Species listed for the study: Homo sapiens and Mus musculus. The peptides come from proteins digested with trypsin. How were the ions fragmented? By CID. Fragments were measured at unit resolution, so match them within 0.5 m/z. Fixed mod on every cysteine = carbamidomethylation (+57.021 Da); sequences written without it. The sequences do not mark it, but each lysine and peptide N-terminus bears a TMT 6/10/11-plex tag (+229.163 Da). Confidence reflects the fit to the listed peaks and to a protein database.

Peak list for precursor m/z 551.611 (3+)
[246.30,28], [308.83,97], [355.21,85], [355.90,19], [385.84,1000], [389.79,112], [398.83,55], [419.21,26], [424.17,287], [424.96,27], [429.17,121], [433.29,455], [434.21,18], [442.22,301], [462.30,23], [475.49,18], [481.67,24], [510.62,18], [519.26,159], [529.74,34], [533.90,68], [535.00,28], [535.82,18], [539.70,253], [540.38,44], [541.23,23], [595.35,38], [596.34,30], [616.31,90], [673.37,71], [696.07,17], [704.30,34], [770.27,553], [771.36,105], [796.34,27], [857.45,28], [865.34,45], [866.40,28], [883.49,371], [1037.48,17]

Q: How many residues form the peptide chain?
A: 14 residues.

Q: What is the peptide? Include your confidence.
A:
1) HLDNSSPGPGSEAR | secure, 99%

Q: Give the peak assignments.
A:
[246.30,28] y_2, [308.83,97] y_6(2+), [355.21,85] b_4(2+), [355.90,19] ?, [385.84,1000] y_8(2+), [389.79,112] b_5-H2O(2+), [398.83,55] b_5(2+), [419.21,26] ?, [424.17,287] ?, [424.96,27] ?, [429.17,121] y_9(2+), [433.29,455] ?, [434.21,18] ?, [442.22,301] b_6(2+), [462.30,23] ?, [475.49,18] ?, [481.67,24] ?, [510.62,18] ?, [519.26,159] y_5, [529.74,34] y_11(2+), [533.90,68] ?, [535.00,28] ?, [535.82,18] ?, [539.70,253] ?, [540.38,44] ?, [541.23,23] ?, [595.35,38] b_3, [596.34,30] ?, [616.31,90] y_6, [673.37,71] y_7, [696.07,17] ?, [704.30,34] b_12(2+), [770.27,553] y_8, [771.36,105] y_8 M+1, [796.34,27] b_5, [857.45,28] y_9, [865.34,45] ?, [866.40,28] ?, [883.49,371] b_6, [1037.48,17] b_8

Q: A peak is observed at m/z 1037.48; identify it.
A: mz=1037.48; ion=b_8; description=the first 8 residues (HLDNSSPG), charge 1+